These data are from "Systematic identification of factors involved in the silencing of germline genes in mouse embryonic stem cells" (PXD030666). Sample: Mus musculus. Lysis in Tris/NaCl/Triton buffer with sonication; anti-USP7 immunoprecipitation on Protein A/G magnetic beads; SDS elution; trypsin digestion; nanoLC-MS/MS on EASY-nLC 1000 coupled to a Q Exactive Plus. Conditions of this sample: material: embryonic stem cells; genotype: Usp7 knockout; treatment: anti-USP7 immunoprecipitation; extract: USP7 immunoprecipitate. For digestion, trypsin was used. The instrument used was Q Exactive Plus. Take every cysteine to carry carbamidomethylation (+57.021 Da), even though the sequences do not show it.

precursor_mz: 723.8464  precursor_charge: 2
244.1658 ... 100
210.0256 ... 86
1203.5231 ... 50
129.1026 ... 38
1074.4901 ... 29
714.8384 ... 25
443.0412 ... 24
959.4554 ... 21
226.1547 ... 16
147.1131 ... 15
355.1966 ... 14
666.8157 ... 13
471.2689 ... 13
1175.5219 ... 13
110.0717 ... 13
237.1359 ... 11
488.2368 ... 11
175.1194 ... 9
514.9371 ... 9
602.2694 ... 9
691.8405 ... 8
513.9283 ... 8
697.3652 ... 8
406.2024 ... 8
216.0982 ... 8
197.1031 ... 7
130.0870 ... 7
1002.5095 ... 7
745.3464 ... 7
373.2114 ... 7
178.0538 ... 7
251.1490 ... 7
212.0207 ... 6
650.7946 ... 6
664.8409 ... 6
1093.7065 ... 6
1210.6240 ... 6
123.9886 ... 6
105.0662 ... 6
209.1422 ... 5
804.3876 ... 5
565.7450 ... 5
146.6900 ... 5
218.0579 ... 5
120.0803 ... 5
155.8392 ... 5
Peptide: GRKEPEFDDEPK
Probability correct: 99%
Modifications: none | Chemical formula: C62H95N17O23 | Monoisotopic mass: 1445.6787 Da | Error: -0.3 ppm | Matched intensity: 55% | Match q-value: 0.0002 | Source protein: Thyroid hormone receptor-associated protein 3 (Thrap3, Q569Z6) | Neutral mass: 1445.678 Da | Residues the ladder does not order: G1-E4, P5-E6, F7-D8
Annotated peaks:
ion	m/z
imm. F	120.0803
y1-H2O	129.1026
y1-NH3	130.0870
y1	147.1131
b2-NH3	197.1031
y2-H2O	226.1547
y2	244.1658
y3-H2O	355.1966
y3	373.2114
b4	471.2689
y4	488.2368
b10²⁺	602.2694
b11²⁺	650.7946
b6	697.3652
p-H2O²⁺	714.8384
b8	959.4554
b9	1074.4901
b10	1203.5231